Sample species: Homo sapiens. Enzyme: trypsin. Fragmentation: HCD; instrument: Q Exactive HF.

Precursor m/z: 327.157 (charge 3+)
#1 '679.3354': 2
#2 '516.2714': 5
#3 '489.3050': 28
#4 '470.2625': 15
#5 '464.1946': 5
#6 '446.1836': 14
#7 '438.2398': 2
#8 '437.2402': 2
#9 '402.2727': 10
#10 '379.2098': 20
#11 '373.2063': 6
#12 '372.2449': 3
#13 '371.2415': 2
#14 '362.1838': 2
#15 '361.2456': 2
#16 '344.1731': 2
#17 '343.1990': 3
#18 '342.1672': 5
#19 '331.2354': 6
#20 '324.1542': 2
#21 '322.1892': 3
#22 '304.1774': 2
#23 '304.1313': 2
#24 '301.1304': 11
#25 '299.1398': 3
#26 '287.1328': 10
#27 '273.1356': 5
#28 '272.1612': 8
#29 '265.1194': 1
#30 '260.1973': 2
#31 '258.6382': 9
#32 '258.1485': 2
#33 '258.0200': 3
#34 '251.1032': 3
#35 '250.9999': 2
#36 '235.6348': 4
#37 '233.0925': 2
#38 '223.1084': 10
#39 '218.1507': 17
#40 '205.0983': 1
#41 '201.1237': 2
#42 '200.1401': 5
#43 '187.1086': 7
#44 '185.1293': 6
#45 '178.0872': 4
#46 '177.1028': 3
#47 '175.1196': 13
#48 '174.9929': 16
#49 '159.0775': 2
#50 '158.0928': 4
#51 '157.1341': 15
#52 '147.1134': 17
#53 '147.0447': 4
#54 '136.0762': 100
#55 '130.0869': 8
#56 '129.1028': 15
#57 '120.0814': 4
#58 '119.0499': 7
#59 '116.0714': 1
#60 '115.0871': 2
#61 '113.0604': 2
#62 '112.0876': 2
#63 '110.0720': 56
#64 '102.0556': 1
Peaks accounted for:
136.0762: Y immonium
110.0720: H immonium
379.2098: y3+
446.1836: b3-H2O+
175.1196: y1+
301.1304: b2+
258.6382: y4++
516.2714: y4+
273.1356: a2+
464.1946: b3+
158.0928: y1-NH3+
120.0814: F immonium
177.1028: internal GF-CO
322.1892: y2+
112.0876: R-NH3 immonium
679.3354: y5+
304.1774: y2-H2O+
362.1838: y3-NH3+
205.0983: internal GF
Top hit: HYYHGFR
Reliability: confident, 99%
Next best: -
PTMs: none | Molecular formula: C47H58N14O10 | Theoretical neutral mass: 978.4460 Da | Explained intensity: 49% | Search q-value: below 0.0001 | From protein: Mitochondrial proton/calcium exchanger protein (LETM1, O95202) | Protein positions: 163-169 | Taxon: Homo sapiens | Measured neutral mass: 978.449 Da